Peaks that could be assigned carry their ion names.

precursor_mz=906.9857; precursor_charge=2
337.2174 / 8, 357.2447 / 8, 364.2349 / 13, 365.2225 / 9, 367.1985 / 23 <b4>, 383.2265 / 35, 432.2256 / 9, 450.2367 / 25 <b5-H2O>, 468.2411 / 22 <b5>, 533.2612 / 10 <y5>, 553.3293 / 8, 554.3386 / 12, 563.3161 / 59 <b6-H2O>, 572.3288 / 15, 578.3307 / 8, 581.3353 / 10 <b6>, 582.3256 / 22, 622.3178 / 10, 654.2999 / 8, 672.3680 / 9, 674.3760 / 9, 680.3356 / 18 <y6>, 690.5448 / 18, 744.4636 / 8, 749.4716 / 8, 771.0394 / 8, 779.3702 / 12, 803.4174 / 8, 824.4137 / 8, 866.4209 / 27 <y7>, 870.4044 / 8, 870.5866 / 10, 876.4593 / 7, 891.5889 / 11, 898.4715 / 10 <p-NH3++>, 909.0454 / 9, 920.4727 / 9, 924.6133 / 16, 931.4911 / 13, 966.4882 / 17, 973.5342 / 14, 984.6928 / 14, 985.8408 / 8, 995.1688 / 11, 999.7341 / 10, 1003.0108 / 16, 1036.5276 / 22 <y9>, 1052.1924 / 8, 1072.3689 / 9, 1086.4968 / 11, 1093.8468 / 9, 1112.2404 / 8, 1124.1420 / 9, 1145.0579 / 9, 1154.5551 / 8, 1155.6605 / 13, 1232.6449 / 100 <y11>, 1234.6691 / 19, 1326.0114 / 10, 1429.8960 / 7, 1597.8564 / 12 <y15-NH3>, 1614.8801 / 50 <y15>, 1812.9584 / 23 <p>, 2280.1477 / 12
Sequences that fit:
  PTPATLPVAVWFGATER - 99%
Chemical formula: C85H129N21O23
Precursor mass error: -0.1 ppm
Share of listed intensity explained: 42%
Bond coverage: 8 of 16
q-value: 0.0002
Protein: Plexin-B1 (PLXNB1, O43157)
Taxon: Homo sapiens
Order not fixed by the main ion series: P1-T2, P3-A4, P7-V8, A9-V10, G13-R17

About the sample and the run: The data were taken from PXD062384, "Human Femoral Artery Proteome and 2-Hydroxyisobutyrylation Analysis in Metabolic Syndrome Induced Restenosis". Source species: Homo sapiens. Proteolytic enzyme: trypsin. The instrument used was timsTOF Pro. Note that fragments of known charge are reported as if singly charged.